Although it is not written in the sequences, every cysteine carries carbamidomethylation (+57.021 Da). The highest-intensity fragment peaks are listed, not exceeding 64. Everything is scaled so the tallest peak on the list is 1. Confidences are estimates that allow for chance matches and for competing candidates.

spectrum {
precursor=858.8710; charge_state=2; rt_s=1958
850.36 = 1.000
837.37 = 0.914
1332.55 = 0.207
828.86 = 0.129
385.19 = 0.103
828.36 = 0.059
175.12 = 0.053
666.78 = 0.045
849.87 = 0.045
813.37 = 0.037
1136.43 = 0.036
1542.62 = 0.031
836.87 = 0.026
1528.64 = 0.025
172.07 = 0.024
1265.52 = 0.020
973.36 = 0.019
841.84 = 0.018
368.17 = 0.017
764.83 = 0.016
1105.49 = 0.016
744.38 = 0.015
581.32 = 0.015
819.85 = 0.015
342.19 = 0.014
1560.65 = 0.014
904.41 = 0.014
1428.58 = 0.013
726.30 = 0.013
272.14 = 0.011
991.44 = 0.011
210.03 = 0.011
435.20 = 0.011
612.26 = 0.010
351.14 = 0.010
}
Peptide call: [+43.0058]-QGRPVYCSNCYNR, 0.85
Modifications: carbamylation on the N-terminus
Chemical formula: C69H105N25O23S2
Monoisotopic mass: 1715.7257 Da
Precursor error: +1.0 ppm
Cleavages seen: 10 of 12
Protein: Zinc-binding protein (cbdbB26, A0A916KMY3)
Location: 89-101
Protein's organism: Dehalococcoides mccartyi
Precursor neutral mass: 1715.727 Da
Annotation: b1 172.07, y1 175.12, y2-NH3 272.14, b3-NH3 368.17, b3 385.19, y3-NH3 435.20, b5 581.32, y4 612.26, y10^2 666.78, y5 726.30, b6 744.38, y12-NH3^2 764.83, precursor-H2O^2 849.87, precursor-NH3^2 850.36, b7 904.41, y7 973.36, b8 991.44, b9 1105.49, y8 1136.43, b10 1265.52, y10 1332.55, b11 1428.58, y12-NH3 1528.64, b12 1542.62

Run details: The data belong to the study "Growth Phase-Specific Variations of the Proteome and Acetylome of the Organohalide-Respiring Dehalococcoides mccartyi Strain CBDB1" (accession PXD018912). Origin (species): Dehalococcoides mccartyi CBDB1. Urea lysis with freeze/thaw and sonication, DTT/IAA, trypsin digestion, C18 desalting; acetyl-lysine peptides enriched with PTMScan antibody beads; nanoLC C18 100 min gradient, Orbitrap Fusion or Q Exactive HF, HCD data-dependent acquisition. Recorded for this sample: strain: CBDB1; material: cells; medium: carbonate-buffered synthetic medium with acetate, hydrogen and 1,2,3-trichlorobenzene. The protease used was trypsin.